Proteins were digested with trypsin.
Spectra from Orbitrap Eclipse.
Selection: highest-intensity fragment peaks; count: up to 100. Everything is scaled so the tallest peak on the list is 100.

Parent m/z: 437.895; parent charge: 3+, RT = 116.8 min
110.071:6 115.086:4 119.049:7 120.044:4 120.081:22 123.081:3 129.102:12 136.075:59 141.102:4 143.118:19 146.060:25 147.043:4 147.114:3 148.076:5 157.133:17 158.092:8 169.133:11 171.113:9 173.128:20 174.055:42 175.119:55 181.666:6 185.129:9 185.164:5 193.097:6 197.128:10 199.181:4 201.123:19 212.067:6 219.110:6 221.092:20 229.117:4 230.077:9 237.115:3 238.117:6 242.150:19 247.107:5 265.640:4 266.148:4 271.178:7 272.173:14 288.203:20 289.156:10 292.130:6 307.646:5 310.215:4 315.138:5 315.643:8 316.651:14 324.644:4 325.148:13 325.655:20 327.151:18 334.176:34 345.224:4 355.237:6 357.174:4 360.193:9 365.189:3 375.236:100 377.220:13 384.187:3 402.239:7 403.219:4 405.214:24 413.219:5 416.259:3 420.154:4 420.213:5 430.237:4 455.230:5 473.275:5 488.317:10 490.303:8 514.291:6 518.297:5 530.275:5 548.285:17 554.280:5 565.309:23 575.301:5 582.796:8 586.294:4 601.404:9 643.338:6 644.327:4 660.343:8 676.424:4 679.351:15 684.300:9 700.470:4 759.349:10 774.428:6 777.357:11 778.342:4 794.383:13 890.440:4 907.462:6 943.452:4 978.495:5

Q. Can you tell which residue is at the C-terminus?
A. R = arginine.

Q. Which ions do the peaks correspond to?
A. y1 at 175.119, y2 at 288.203, y3 at 375.236, y4 at 565.309, y5 at 679.351, y6 at 794.383, y7 at 907.462, y8 at 978.495, b2 at 221.092, b3 at 334.176, b4 at 405.214, b5 at 518.297, y1-NH3 at 158.092, y2-NH3 at 271.178, y4-NH3 at 548.285, y6-NH3 at 777.357, y7-NH3 at 890.440, a2 at 193.097, a4 at 377.220, a5 at 490.303, internal-GLA at 242.150, internal-DNW[+3.9949] at 420.154, Y immonium at 136.075

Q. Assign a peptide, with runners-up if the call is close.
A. YGLALDNW[+3.9949]SIR
Probability: 90%
Lower-ranked matches: none in contention

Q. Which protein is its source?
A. Probable enoyl-CoA hydratase EchA6 (echA6, P9WNP1), residues 126 to 136.

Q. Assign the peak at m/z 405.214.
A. Peak m/z 405.214 -> b4: the first 4 residues (YGLA), charge 1+.

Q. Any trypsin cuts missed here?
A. No, none.